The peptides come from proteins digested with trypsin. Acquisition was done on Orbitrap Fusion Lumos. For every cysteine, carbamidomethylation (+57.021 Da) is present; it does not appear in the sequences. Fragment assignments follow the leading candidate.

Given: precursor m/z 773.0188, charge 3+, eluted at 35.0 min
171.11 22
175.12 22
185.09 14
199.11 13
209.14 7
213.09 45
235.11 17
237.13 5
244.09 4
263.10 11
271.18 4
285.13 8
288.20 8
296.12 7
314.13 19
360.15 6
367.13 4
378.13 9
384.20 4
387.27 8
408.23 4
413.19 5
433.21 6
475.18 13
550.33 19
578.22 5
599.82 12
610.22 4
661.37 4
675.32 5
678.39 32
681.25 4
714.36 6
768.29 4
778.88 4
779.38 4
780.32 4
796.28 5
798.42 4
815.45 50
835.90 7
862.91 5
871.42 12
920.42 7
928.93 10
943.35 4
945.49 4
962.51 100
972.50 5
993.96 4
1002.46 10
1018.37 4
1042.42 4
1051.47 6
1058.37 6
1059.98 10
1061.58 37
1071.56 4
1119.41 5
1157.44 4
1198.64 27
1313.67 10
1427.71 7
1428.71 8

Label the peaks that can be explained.
175.12 -> y1+; 288.20 -> y2+; 387.27 -> y3+; 550.33 -> y4+; 678.39 -> y5+; 815.45 -> y6+; 408.23 -> y6++; 962.51 -> y7+; 1061.58 -> y8+; 1198.64 -> y9+; 599.82 -> y9++; 1313.67 -> y10+; 1427.71 -> y11+; 714.36 -> y11++; 778.88 -> y12++; 835.90 -> y13++; 871.42 -> y14++; 928.93 -> y15++; 1002.46 -> y16++; 1059.98 -> y17++; 199.11 -> b2+; 314.13 -> b3+; 1119.41 -> b10+; 271.18 -> y2-NH3+; 661.37 -> y5-NH3+; 798.42 -> y6-NH3+; 945.49 -> y7-NH3+; 862.91 -> y14-NH3++; 920.42 -> y15-NH3++; 993.96 -> y16-NH3++; 1051.47 -> y17-NH3++; 296.12 -> b3-H2O+; 171.11 -> a2+; 185.09 -> int PD-CO; 209.14 -> int HV-CO; 213.09 -> int PD; 235.11 -> int DF-CO; 237.13 -> int HV; 244.09 -> int NE; 263.10 -> int DF; 285.13 -> int FH; 360.15 -> int PDF; 367.13 -> int NDH; 378.13 -> int DFD; 384.20 -> int HVF; 413.19 -> int FHQ; 475.18 -> int PDFD; 779.38 -> y12++ iso1; 1428.71 -> y11+ iso1

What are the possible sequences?
TPDFDANENDHVFHQYVLR - very high

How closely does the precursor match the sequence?
Calc. m/z 773.0259, error -9.2 ppm.